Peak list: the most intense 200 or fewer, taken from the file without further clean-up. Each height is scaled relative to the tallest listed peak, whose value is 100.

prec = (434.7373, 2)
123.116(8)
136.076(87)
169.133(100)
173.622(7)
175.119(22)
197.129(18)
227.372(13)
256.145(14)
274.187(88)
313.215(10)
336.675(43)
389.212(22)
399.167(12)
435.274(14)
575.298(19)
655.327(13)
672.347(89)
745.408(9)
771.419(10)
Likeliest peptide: PVPWDVR
Confidence in the match: confident
Calculated monoisotopic mass: 867.4603 Da | Error: -0.3 ppm | Explained intensity: 73% | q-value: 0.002 | Organism: Homo sapiens | Measured neutral mass: 867.460 Da | Order not shown by the fragments: none
Fragment matches: 169.133 (a2), 672.347 (y5), 274.187 (y2), 336.675 (y5^2+), 389.212 (y3), 175.119 (y1), 575.298 (y4), 197.129 (b2), 655.327 (y5-NH3), 399.167 (internal PWD), 771.419 (y6)

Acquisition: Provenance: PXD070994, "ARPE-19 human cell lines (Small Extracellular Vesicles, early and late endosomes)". Species: Homo sapiens. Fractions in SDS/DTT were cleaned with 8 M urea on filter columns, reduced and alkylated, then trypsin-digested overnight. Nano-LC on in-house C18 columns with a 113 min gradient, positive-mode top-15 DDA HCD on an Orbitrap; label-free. Sample details: strain: ARPE-19; material: small extracellular vesicles. The proteins underwent trypsin digestion. Acquisition was done on Q Exactive HF.